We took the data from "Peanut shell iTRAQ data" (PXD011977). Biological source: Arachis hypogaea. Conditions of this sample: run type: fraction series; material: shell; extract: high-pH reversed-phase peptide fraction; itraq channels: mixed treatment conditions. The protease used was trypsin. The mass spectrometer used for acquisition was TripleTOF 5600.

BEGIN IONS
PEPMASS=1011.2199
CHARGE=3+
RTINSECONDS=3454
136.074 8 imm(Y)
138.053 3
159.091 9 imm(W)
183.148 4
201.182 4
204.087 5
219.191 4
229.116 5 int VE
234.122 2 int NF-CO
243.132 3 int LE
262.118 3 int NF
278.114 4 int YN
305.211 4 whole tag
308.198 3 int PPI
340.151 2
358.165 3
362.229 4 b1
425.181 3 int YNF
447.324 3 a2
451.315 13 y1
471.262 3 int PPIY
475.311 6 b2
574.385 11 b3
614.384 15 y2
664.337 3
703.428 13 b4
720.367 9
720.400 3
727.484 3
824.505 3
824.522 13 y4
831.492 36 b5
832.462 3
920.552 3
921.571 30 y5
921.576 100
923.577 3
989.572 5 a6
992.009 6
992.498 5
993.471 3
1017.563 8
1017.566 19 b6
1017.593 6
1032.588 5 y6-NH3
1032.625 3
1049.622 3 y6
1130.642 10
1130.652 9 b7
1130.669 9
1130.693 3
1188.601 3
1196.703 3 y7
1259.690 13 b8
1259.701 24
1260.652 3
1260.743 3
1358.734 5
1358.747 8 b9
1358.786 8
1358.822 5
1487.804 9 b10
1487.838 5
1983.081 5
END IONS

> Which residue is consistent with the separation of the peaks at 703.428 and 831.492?
The residue mass of glutamine (Q) is 128.059, which matches the gap of 128.064.

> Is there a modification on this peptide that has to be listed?
Yes, this peptide has an iTRAQ 8-plex tag on the N-terminus and an iTRAQ 8-plex tag on K20.

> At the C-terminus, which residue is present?
K, lysine.

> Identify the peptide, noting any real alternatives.
(itraq8)-GLVEQWLEVEAYNFQPPIYK(itraq8)
Assignment confidence: very strong, 99%
Alternative assignments: nothing close